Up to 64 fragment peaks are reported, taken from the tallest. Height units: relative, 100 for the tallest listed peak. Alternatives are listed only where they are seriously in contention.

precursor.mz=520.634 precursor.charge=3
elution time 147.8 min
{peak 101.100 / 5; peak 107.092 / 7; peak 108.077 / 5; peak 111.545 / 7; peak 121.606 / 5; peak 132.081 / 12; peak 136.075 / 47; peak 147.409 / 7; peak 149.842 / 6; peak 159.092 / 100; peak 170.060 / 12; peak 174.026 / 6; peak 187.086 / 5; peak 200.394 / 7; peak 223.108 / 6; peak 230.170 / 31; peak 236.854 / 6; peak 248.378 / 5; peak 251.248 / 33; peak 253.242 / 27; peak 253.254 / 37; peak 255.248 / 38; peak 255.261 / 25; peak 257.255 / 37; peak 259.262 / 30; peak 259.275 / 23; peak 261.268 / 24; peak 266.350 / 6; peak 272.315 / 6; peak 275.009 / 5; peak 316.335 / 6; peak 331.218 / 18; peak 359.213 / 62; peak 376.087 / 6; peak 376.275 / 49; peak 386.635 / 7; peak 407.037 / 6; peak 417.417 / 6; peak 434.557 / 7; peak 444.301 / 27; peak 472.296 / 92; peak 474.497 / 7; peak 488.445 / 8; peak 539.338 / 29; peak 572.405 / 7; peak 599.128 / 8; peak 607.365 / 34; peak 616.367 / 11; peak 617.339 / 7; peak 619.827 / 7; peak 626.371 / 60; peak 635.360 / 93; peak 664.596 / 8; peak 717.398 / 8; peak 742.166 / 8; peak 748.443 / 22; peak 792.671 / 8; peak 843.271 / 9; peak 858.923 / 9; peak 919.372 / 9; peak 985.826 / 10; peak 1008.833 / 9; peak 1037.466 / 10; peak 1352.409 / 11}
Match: (tmt)-ELYIWSYK(tmt)
Reliability: high
Modifications: a TMT 6/10/11-plex tag on the N-terminus and a TMT 6/10/11-plex tag on K8
Calculated mass: 1558.8801 Da
Share of listed intensity explained: 53%
Bonds covered: 7 of 7
Measured neutral mass: 1558.880 Da
Order not fixed by the main ion series: none
Identified fragments:
Imm-Y: 136.075
Imm-W: 159.092
tag ion: 230.170
a1: 331.218
b1: 359.213
y1: 376.275
a2: 444.301
b2: 472.296
y2: 539.338
a3: 607.365
y3: 626.371
b3: 635.360
b4: 748.443

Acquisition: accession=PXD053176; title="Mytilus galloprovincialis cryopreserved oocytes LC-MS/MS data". The sample under study is from Mytilus galloprovincialis. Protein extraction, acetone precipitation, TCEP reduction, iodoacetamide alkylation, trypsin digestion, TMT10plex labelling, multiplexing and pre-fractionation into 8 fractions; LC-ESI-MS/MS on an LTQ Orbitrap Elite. Experimental condition: material: oocytes; multiplexed conditions: seawater control, DMSO 1.5 M, ethylene glycol 1.5 M, each cryoprotectant with flash freezing or monitored slow freezing; fraction: 6. Digestion of the proteins employed trypsin. Spectra were acquired on LTQ Orbitrap Elite.